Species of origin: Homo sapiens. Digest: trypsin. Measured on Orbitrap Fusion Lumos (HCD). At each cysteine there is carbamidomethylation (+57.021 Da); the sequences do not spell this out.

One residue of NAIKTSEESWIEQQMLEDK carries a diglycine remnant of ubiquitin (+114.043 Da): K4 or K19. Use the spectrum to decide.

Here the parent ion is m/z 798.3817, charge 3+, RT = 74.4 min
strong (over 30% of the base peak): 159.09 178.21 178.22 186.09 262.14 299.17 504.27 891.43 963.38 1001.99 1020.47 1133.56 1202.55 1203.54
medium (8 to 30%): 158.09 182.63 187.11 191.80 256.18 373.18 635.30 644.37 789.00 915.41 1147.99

K4 accounts for b16++ at 1001.99, y8+ at 1020.47 and y9+ at 1133.56, which K19 cannot do. NAIK(gg)TSEESWIEQQMLEDK, with K4 as the site.

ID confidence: very high, 99%
Interpreted peaks: 158.09 (a2+), 159.09 (immonium W), 186.09 (b2+), 262.14 (y2+), 299.17 (b3+), 373.18 (y3-H2O+), 504.27 (y4+), 635.30 (y5+), 891.43 (y7+), 1001.99 (b16++), 1020.47 (y8+), 1133.56 (y9+)